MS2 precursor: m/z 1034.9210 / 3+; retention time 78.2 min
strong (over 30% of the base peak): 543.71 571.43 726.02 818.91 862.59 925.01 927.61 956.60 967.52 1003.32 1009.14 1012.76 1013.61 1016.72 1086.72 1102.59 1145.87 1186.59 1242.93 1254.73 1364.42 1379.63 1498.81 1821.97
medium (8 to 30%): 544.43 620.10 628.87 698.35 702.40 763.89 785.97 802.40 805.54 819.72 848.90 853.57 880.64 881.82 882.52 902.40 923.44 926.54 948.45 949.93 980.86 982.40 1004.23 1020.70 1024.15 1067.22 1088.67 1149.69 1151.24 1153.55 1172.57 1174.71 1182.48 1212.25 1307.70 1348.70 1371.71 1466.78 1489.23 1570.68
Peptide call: [+229.1629]-K[+229.1629]VTALDPAPVWSPEGYMALQNK[+229.1629]
Reliability: secure
Mass error: +7.1 ppm | From protein: Protein PRRC2B (Prrc2b, Q7TPM1) | Observed mass: 3101.741 Da | Order taken from the database: K1-D6, P7-A8, P9-V10, P13-E14, G15-M17
Labelled peaks: 543.71 b6++ | 726.02 b10++ | 802.40 y5 | 818.91 b11++ | 853.57 b12-H2O++ | 862.59 b12++ | 925.01 y14++ | 1009.14 y16++ | 1086.72 b6 | 1149.69 y19-H2O++ | 1151.24 b17++ | 1153.55 y8 | 1186.59 b18++ | 1242.93 b19++ | 1254.73 b8 | 1307.70 b20++ | 1364.42 b21++ | 1379.63 y10 | 1466.78 y11

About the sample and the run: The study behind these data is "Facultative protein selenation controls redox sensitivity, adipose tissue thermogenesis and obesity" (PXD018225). The sample was taken from Mus musculus. Protease for the digest: trypsin. The instrument in this experiment was LTQ Orbitrap Velos; ions were fragmented by CID. Fragment m/z values are accurate only to about 0.5.